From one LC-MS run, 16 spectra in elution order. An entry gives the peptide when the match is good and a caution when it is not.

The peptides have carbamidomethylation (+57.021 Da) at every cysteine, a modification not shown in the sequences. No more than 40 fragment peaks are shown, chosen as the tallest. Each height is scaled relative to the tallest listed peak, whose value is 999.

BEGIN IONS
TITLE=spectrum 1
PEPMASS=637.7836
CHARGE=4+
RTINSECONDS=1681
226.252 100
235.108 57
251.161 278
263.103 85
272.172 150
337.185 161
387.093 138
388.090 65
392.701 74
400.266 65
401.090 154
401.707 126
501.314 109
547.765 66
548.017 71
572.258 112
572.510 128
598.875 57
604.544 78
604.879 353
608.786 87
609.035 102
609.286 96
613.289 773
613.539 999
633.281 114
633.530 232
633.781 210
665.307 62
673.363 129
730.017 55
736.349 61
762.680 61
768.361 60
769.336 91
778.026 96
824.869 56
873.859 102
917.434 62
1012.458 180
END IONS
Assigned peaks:
| m/z | ion |
|---|---|
| 272.172 | y2 +PR |
| 400.266 | y3 +K |
| 501.314 | y4 +T |
| 251.161 | y4++ |
| 673.363 | y6 +GD |
| 337.185 | y6++ |
| 401.707 | y7++ +E |
| 917.434 | y8 +D |
| 762.680 | y19+++ |
| 572.258 | y19++++ |
| 263.103 | b2 +FD |
| 873.859 | b14++ |
| 392.701 | y7-H2O++ |
| 824.869 | b14-H3PO4++ |
| 235.108 | a2 |
| 613.289 | prec-H3PO4++++ |
| 633.281 | prec-H2O++++ |
| 633.530 | prec-NH3++++ |
| 572.510 | y19++++ iso1 |
| 613.539 | prec-H3PO4++++ iso1 |
| 633.781 | prec-NH3++++ iso1 |
Plausible peptides:
1. FDTSHRNSYKES(+79.97)VDEGDTKPR (30%)
2. FDTSHRNS(+79.97)YKESVDEGDTKPR (25%)
3. FDTS(+79.97)HRNSYKESVDEGDTKPR (20%)
4. FDT(+79.97)SHRNSYKESVDEGDTKPR (10%)

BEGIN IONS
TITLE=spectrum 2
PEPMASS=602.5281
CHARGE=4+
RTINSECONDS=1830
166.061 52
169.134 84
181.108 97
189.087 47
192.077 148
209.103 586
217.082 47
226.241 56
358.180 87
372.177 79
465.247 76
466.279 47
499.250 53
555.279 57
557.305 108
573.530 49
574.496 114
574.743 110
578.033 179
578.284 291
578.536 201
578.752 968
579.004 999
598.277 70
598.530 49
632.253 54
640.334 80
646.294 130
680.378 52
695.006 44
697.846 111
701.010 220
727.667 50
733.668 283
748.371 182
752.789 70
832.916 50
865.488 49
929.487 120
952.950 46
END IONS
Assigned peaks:
| m/z | ion |
|---|---|
| 557.305 | y5 |
| 929.487 | y8 +PM(+15.99)K |
| 465.247 | y8++ |
| 640.334 | y12++ |
| 697.846 | y13++ +D |
| 748.371 | y14++ +T |
| 499.250 | y14+++ |
| 555.279 | y16+++ +PA |
| 733.668 | y21+++ |
| 209.103 | b2 +AH |
| 865.488 | y8-CH4SO |
| 952.950 | y19-H3PO4++ |
| 646.294 | b7-H3PO4 |
| 372.177 | b8-H3PO4++ |
| 181.108 | a2 |
| 578.033 | prec-H3PO4++++ |
| 598.277 | prec-NH3++++ |
| 578.284 | prec-H3PO4++++ iso1 |
| 578.536 | prec-H3PO4++++ iso2 |
| 598.530 | prec-NH3++++ iso1 |
Plausible peptides:
1. AHPVDGS(+79.97)PATDGGHVPM(+15.99)KPSPTR (90%)
Theoretical neutral mass: 2406.0788 Da
Bond coverage: 7 of 22
Order not shown by the fragments: A1-H2, P3-S7, P8-A9, G12-V15, P16-K18, P19-R23

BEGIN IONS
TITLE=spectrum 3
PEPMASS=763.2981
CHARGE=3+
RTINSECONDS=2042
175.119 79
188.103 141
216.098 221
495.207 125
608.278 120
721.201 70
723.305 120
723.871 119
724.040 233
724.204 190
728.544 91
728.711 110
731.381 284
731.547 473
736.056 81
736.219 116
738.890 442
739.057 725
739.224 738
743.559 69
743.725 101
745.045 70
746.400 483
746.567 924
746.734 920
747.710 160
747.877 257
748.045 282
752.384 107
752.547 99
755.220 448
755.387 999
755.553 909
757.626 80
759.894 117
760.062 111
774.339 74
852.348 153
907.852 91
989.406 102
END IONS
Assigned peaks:
| m/z | ion |
|---|---|
| 175.119 | y1 +R |
| 774.339 | y6 |
| 907.852 | y15++ |
| 216.098 | b2 +NT |
| 188.103 | a2 |
| 757.626 | prec-NH3+++ |
Plausible peptides:
1. NTEEGEM(+15.99)VNNNVS(+79.97)PMM(+15.99)HSR (30%)
2. NTEEGEM(+15.99)VNNNVS(+79.97)PM(+15.99)MHSR (25%)

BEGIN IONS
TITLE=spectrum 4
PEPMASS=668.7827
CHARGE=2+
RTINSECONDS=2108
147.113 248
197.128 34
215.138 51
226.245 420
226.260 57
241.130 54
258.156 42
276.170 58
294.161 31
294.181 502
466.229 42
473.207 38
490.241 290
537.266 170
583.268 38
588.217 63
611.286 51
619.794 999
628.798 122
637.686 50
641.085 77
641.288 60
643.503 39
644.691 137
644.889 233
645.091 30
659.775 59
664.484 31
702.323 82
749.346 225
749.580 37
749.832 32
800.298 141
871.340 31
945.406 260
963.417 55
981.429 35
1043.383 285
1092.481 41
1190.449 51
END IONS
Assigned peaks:
| m/z | ion |
|---|---|
| 147.113 | y1 +K |
| 294.181 | y2 +F |
| 466.229 | y4 +GD |
| 537.266 | y5 +A |
| 749.346 | y7 +PD |
| 258.156 | b2 +TR |
| 588.217 | b4 +YS(+79.97) |
| 800.298 | b6 +PD |
| 871.340 | b7 +A |
| 1043.383 | b9 +GD |
| 1190.449 | b10 +F |
| 276.170 | y2-H2O |
| 981.429 | y9-H3PO4 |
| 241.130 | b2-NH3 |
| 490.241 | b4-H3PO4 |
| 702.323 | b6-H3PO4 |
| 945.406 | b9-H3PO4 |
| 473.207 | b9-H3PO4++ |
| 1092.481 | b10-H3PO4 |
| 619.794 | prec-H3PO4++ |
| 659.775 | prec-H2O++ |
Plausible peptides:
1. TRYS(+79.97)PDAGDFK (99%)
Theoretical neutral mass: 1335.5496 Da
Bond coverage: 6 of 10
Order not shown by the fragments: T1-R2, Y3-S4, P5-D6, G8-D9

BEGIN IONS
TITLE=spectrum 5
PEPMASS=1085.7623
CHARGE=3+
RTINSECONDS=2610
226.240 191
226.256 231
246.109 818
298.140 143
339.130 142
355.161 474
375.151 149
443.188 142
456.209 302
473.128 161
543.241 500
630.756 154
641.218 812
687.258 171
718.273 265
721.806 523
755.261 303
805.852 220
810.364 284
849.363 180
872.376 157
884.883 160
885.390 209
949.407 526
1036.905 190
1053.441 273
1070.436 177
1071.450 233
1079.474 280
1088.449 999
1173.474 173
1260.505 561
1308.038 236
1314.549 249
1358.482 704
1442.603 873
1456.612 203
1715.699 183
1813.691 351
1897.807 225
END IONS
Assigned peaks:
| m/z | ion |
|---|---|
| 473.128 | y4 |
| 641.218 | y6 +PA |
| 755.261 | y7 +N |
| 1358.482 | y12 |
| 1813.691 | y17 |
| 443.188 | b5 |
| 687.258 | b7 +DE |
| 872.376 | b9 +GK |
| 1088.449 | b11 +SE |
| 1314.549 | b13 +PE |
| 1442.603 | b14 +Q |
| 721.806 | b14++ |
| 805.852 | b16++ +PA |
| 849.363 | b17++ +S |
| 884.883 | b18++ +A |
| 1897.807 | b19 +E |
| 949.407 | b19++ |
| 1071.450 | b21++ +PM(+15.99) |
| 1308.038 | b25++ |
| 1456.612 | b28++ +PAE |
| 246.109 | y3-H3PO4 |
| 375.151 | y4-H3PO4 |
| 543.241 | y6-H3PO4 |
| 1260.505 | y12-H3PO4 |
| 1715.699 | y17-H3PO4 |
| 1070.436 | b11-H2O |
| 298.140 | int AEP |
| 355.161 | int PEQ |
| 456.209 | int PASAE |
| 718.273 | int PM(+15.99)ETEN |
| 885.390 | b18++ iso1 |
Plausible peptides:
1. GGEQADEGKSEPEQPASAEPM(+15.99)ETENPAEGST(+79.97) (60%)
2. GGEQADEGKSEPEQPASAEPM(+15.99)ETENPAEGS(+79.97)T (35%)

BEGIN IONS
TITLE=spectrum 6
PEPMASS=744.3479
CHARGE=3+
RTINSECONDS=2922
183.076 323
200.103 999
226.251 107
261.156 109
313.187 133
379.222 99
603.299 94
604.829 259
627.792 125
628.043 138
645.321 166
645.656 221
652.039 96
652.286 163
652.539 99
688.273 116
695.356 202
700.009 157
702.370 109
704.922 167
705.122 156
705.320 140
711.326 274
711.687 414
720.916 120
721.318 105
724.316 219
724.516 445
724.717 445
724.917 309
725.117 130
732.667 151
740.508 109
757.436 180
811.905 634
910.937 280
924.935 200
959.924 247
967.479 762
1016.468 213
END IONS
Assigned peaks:
| m/z | ion |
|---|---|
| 261.156 | y2 +NK |
| 811.905 | y14++ |
| 959.924 | y16++ +S(+79.97)E |
| 1016.468 | y17++ +I |
| 200.103 | b2 +AQ |
| 313.187 | b3 +I |
| 910.937 | y16-H3PO4++ |
| 967.479 | y17-H3PO4++ |
| 183.076 | b2-NH3 |
| 688.273 | b6-H2O |
| 711.687 | prec-H3PO4+++ |
Plausible peptides:
1. AQIS(+79.97)EPELAAEHEEVKENK (60%)

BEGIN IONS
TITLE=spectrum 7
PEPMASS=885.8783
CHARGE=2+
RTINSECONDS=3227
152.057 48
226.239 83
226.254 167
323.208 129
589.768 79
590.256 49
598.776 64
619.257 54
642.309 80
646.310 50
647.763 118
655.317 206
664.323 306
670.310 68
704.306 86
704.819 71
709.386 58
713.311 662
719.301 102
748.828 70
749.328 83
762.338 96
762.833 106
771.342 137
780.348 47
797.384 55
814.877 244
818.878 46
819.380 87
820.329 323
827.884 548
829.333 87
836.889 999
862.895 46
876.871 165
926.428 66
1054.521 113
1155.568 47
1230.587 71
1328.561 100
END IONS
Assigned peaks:
| m/z | ion |
|---|---|
| 1328.561 | y11 |
| 713.311 | y12++ +P |
| 748.828 | y13++ +A |
| 797.384 | b7 |
| 926.428 | b8 +E |
| 1054.521 | b9 +K |
| 1155.568 | b10 +T |
| 719.301 | b12++ +S(+79.97)D |
| 820.329 | b14++ +SD |
| 619.257 | y6-H3PO4 |
| 1230.587 | y11-H3PO4 |
| 664.323 | y12-H3PO4++ |
| 704.306 | y12-H2O++ |
| 670.310 | b12-H3PO4++ |
| 771.342 | b14-H3PO4++ |
| 836.889 | prec-H3PO4++ |
| 876.871 | prec-H2O++ |
| 323.208 | int PPK |
| 709.386 | int PPKEEK |
| 749.328 | y13++ iso1 |
Plausible peptides:
1. (-17.03)-QYAPPKEEKTS(+79.97)DSDL (90%)
Theoretical neutral mass: 1769.7397 Da
Bond coverage: 9 of 14
Order not shown by the fragments: Q1-Y2, P5-E7, S11-D12, S13-D14

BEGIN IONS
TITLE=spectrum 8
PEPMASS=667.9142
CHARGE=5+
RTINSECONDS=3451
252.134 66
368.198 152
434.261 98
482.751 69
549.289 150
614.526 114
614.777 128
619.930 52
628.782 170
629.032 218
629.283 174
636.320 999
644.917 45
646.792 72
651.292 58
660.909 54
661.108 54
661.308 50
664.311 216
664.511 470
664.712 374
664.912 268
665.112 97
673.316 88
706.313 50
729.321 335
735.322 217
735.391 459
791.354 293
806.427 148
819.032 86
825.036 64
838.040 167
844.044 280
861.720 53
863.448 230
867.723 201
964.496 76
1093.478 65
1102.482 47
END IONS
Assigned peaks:
| m/z | ion |
|---|---|
| 434.261 | y4 |
| 549.289 | y5 +D |
| 636.320 | y6 +S |
| 735.391 | y7 +V |
| 368.198 | y7++ |
| 806.427 | y8 +A |
| 863.448 | y9 +G |
| 964.496 | y10 +T |
| 482.751 | y10++ |
| 706.313 | b19+++ |
| 1102.482 | b20++ +S |
| 735.322 | b20+++ |
| 791.354 | b22+++ +PA |
| 825.036 | b23+++ +T |
| 844.044 | b24+++ +G |
| 867.723 | b25+++ +A |
| 673.316 | b7-H3PO4 |
| 1093.478 | b20-H2O++ |
| 664.311 | prec-H2O^5 |
| 664.511 | prec-NH3^5 |
| 664.712 | prec-NH3^5 iso1 |
| 664.912 | prec-NH3^5 iso2 |
| 665.112 | prec-NH3^5 iso3 |
Plausible peptides:
1. KTDGSTT(+79.97)PAYAHGQHHSIFSPATGAVSDSSLK (25%)
2. KTDGSTTPAYAHGQHHSIFS(+79.97)PATGAVSDSSLK (25%)
3. KTDGS(+79.97)TTPAYAHGQHHSIFSPATGAVSDSSLK (15%)
4. KTDGST(+79.97)TPAYAHGQHHSIFSPATGAVSDSSLK (5%)

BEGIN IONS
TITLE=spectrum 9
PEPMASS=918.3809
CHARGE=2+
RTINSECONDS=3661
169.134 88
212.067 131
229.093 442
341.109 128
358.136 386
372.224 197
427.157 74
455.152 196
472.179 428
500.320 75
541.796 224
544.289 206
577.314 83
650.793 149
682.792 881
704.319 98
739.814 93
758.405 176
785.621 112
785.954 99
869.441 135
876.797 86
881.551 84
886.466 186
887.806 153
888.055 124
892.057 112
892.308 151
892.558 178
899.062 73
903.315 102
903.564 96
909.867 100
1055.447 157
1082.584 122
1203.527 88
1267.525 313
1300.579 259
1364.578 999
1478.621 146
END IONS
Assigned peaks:
| m/z | ion |
|---|---|
| 544.289 | y5 |
| 704.319 | y6 +C |
| 1055.447 | y9 +GFM(+15.99) |
| 1267.525 | y11 +PD |
| 1364.578 | y12 +P |
| 682.792 | y12++ |
| 1478.621 | y13 +N |
| 739.814 | y13++ |
| 229.093 | b2 +NN |
| 358.136 | b3 +E |
| 472.179 | b4 +N |
| 1203.527 | y11-CH4SO |
| 1300.579 | y12-CH4SO |
| 650.793 | y12-CH4SO++ |
| 212.067 | b2-NH3 |
| 341.109 | b3-NH3 |
| 455.152 | b4-NH3 |
| 909.867 | prec-NH3++ |
Plausible peptides:
1. NNENPPDGFM(+15.99)CPGGWK (90%)
Theoretical neutral mass: 1834.7403 Da
Bond coverage: 7 of 15
Order not shown by the fragments: P6-D7, G8-M10, P12-K16

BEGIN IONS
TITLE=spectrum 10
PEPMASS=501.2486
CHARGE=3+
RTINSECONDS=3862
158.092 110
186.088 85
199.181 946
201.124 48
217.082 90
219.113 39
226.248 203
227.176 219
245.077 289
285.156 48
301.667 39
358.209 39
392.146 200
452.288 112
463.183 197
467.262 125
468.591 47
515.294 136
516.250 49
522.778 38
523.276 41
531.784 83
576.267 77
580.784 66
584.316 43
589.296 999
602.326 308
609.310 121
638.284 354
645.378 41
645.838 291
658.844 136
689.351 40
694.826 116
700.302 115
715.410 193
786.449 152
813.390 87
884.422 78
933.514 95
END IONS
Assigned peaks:
| m/z | ion |
|---|---|
| 700.302 | y6 |
| 813.390 | y7 +L |
| 884.422 | y8 +A |
| 516.250 | y9++ +F |
| 638.284 | y11++ +DE |
| 694.826 | y12++ +I |
| 227.176 | b2 +LI |
| 689.351 | b6 |
| 515.294 | y5-H3PO4 |
| 602.326 | y6-H3PO4 |
| 301.667 | y6-H3PO4++ |
| 715.410 | y7-H3PO4 |
| 358.209 | y7-H3PO4++ |
| 786.449 | y8-H3PO4 |
| 933.514 | y9-H3PO4 |
| 467.262 | y9-H3PO4++ |
| 531.784 | y10-H3PO4++ |
| 589.296 | y11-H3PO4++ |
| 645.838 | y12-H3PO4++ |
| 199.181 | a2 |
| 468.591 | prec-H3PO4+++ |
| 201.124 | int LS |
| 217.082 | int DE-CO |
| 219.113 | int FA |
| 245.077 | int DE |
| 392.146 | int DEF |
| 463.183 | int DEFA |
Plausible peptides:
1. LIDEFALSGS(+79.97)KNK (85%)
2. LIDEFALS(+79.97)GSKNK (10%)
Theoretical neutral mass: 1500.7225 Da
Bond coverage: 6 of 12
Order not shown by the fragments: D3-E4, S8-K13

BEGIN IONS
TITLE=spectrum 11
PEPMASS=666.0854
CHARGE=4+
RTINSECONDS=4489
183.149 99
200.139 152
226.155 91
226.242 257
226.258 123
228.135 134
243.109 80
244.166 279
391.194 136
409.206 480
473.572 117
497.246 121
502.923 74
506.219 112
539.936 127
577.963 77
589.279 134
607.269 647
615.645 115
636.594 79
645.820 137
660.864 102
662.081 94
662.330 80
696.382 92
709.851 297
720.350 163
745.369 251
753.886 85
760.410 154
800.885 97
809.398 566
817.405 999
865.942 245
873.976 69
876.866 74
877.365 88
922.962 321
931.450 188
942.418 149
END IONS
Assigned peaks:
| m/z | ion |
|---|---|
| 391.194 | y3 +SER |
| 506.219 | y4 +D |
| 607.269 | y5 +T |
| 720.350 | y6 +L |
| 817.405 | y7 +P |
| 409.206 | y7++ |
| 931.450 | y8 +N |
| 226.155 | b2 +KP |
| 589.279 | b10++ |
| 645.820 | b11++ +L |
| 709.851 | b12++ +Q |
| 473.572 | b12+++ |
| 745.369 | b13++ +A |
| 497.246 | b13+++ |
| 809.398 | b14++ +Q |
| 539.936 | b14+++ |
| 865.942 | b15++ +L |
| 922.962 | b16++ +N |
| 615.645 | b16+++ |
| 660.864 | b12-H3PO4++ |
| 696.382 | b13-H3PO4++ |
| 760.410 | b14-H3PO4++ |
| 800.885 | b14-NH3++ |
| 873.976 | b16-H3PO4++ |
| 200.139 | int NL-CO |
| 228.135 | int NL |
Plausible peptides:
1. KPVHSHS(+79.97)LPNLQAQLNPLTDSER (55%)
2. KPVHS(+79.97)HSLPNLQAQLNPLTDSER (45%)

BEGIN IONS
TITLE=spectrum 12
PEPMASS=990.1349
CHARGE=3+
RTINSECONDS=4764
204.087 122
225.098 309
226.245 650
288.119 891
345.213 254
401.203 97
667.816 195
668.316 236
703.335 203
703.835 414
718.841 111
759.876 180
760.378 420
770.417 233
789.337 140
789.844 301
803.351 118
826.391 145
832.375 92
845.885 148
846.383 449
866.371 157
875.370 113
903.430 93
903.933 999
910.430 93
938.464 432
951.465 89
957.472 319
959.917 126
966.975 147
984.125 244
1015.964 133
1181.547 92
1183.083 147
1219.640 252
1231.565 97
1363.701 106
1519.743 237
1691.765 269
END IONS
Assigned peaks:
| m/z | ion |
|---|---|
| 345.213 | y3 +PTK |
| 938.464 | y8 |
| 1219.640 | y11 +PAL |
| 1363.701 | y13 +GS |
| 225.098 | b2 +HS |
| 803.351 | b15++ |
| 875.370 | b17++ +GS |
| 1015.964 | b20++ +PAL |
| 718.841 | b14-H3PO4++ |
| 826.391 | b17-H3PO4++ |
| 866.371 | b17-H2O++ |
| 910.430 | b19-H3PO4++ |
| 966.975 | b20-H3PO4++ |
| 957.472 | prec-H3PO4+++ |
| 984.125 | prec-H2O+++ |
| 401.203 | int ESLA |
Plausible peptides:
1. HSIAGS(+79.97)SVRDDESLAGSPALPSYM(+15.99)VPTK (35%)
2. HSIAGSS(+79.97)VRDDESLAGSPALPSYM(+15.99)VPTK (25%)
3. HSIAGSSVRDDES(+79.97)LAGSPALPSYM(+15.99)VPTK (25%)
4. HS(+79.97)IAGSSVRDDESLAGSPALPSYM(+15.99)VPTK (5%)

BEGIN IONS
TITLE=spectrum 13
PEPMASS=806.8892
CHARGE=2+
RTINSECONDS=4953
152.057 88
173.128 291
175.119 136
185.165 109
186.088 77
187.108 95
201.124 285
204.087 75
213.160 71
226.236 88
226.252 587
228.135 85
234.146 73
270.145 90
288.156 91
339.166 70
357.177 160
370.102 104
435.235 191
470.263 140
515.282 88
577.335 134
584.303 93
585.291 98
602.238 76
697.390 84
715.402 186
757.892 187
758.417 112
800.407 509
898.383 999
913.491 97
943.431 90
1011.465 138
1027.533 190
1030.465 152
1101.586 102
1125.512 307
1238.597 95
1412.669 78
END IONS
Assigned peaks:
| m/z | ion |
|---|---|
| 175.119 | y1 +R |
| 435.235 | y3 +PY |
| 602.238 | y4 +S(+79.97) |
| 898.383 | y7 +PQA |
| 1011.465 | y8 +L |
| 1125.512 | y9 +N |
| 1238.597 | y10 +L |
| 1412.669 | y12 +SS |
| 201.124 | b2 +SL |
| 288.156 | b3 +S |
| 715.402 | b7 |
| 800.407 | y7-H3PO4 |
| 913.491 | y8-H3PO4 |
| 1027.533 | y9-H3PO4 |
| 270.145 | b3-H2O |
| 357.177 | b4-H2O |
| 470.263 | b5-H2O |
| 584.303 | b6-H2O |
| 585.291 | b6-NH3 |
| 697.390 | b7-H2O |
| 173.128 | a2 |
| 228.135 | int LN |
Plausible peptides:
1. SLSSLNLPQAS(+79.97)PYR (99%)
Theoretical neutral mass: 1611.7658 Da
Bond coverage: 9 of 13
Order not shown by the fragments: S1-L2, P8-A10, P12-Y13

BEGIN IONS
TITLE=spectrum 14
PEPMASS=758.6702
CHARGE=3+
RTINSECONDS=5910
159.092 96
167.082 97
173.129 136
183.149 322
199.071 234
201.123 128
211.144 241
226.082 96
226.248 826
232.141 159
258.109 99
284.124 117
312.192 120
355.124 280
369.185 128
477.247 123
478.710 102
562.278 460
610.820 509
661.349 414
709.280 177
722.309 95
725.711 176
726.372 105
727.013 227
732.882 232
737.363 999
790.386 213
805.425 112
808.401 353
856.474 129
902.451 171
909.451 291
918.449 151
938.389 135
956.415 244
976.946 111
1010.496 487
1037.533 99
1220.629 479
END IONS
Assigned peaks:
| m/z | ion |
|---|---|
| 477.247 | y4 |
| 737.363 | y6 +PY |
| 369.185 | y6++ |
| 808.401 | y7 +A |
| 909.451 | y8 +T |
| 1010.496 | y9 +T |
| 1220.629 | y11 +PL |
| 610.820 | y11++ |
| 661.349 | y12++ +T |
| 902.451 | y17++ |
| 790.386 | y7-H2O |
| 976.946 | y18-H2O++ |
| 199.071 | b2-H2O |
| 183.149 | int PL-CO |
| 211.144 | int PL |
| 258.109 | int DAA |
| 284.124 | int PDA |
| 312.192 | int TPL |
| 159.092 | immonium W |
Plausible peptides:
1. (+42.01)-SSSS(+79.97)PDAAQTPLTTAPYGSWK (45%)
2. (+42.01)-SS(+79.97)SSPDAAQTPLTTAPYGSWK (25%)
3. (+42.01)-S(+79.97)SSSPDAAQTPLTTAPYGSWK (10%)
4. (+42.01)-SSS(+79.97)SPDAAQTPLTTAPYGSWK (5%)

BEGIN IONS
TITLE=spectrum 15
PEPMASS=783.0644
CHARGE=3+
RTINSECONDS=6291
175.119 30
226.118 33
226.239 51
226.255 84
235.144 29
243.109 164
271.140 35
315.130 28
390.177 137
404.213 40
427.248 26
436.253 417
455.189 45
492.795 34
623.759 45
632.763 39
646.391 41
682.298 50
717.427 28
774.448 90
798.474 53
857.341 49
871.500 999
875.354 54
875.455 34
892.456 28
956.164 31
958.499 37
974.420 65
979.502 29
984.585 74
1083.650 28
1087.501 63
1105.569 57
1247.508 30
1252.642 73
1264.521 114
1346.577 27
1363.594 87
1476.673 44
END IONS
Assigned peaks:
| m/z | ion |
|---|---|
| 175.119 | y1 +R |
| 646.391 | y6 |
| 717.427 | y7 +A |
| 774.448 | y8 +G |
| 871.500 | y9 +P |
| 436.253 | y9++ |
| 984.585 | y10 +I |
| 492.795 | y10++ |
| 1083.650 | y11 +V |
| 979.502 | y20++ |
| 243.109 | b2 +NQ |
| 390.177 | b3 +F |
| 1264.521 | b12 |
| 1363.594 | b13 +V |
| 1476.673 | b14 +I |
| 427.248 | y9-H2O++ |
| 1247.508 | b12-NH3 |
| 1346.577 | b13-NH3 |
| 226.118 | int PGA |
| 455.189 | int PGAND |
Plausible peptides:
1. NQFPGANDFGSEVIPGATSLGLR (90%)
Theoretical neutral mass: 2346.1604 Da
Bond coverage: 9 of 22
Order not shown by the fragments: N1-Q2, P4-E12, T18-L22

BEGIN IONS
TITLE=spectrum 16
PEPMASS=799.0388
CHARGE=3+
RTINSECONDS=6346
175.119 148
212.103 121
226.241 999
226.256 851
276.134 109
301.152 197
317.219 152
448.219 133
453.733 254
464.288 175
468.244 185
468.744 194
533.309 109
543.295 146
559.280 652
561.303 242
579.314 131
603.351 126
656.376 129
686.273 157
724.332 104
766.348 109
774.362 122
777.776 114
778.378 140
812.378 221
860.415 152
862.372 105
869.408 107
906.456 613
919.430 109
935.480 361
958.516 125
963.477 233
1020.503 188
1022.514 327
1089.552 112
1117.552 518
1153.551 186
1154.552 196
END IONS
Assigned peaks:
| m/z | ion |
|---|---|
| 175.119 | y1 +R |
| 935.480 | y7 |
| 468.244 | y7++ |
| 1022.514 | y8 +S |
| 1153.551 | y9 +M |
| 686.273 | b6 |
| 958.516 | y8-CH4SO |
| 1089.552 | y9-CH4SO |
| 468.744 | y7++ iso1 |
| 1154.552 | y9 iso1 |
Plausible peptides:
1. DDNNQVSLEQVMSPIM(+15.99)QQFR (90%)
Theoretical neutral mass: 2394.0944 Da
Bond coverage: 5 of 19
Order not shown by the fragments: D1-V6, S7-V11, P14-F19

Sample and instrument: The material is from Arabidopsis thaliana. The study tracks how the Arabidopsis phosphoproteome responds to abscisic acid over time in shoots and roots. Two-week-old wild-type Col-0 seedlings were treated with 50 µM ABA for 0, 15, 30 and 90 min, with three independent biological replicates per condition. Sample details: strain: Col-0; genotype: wild type; material: shoot; treatment: abscisic acid (ABA); dose: 50 µM; time: 90 min; extract: phosphopeptide enrichment (HAMMOC). The enzyme used for digestion was trypsin. Fragmentation by HCD; spectra measured on Q Exactive.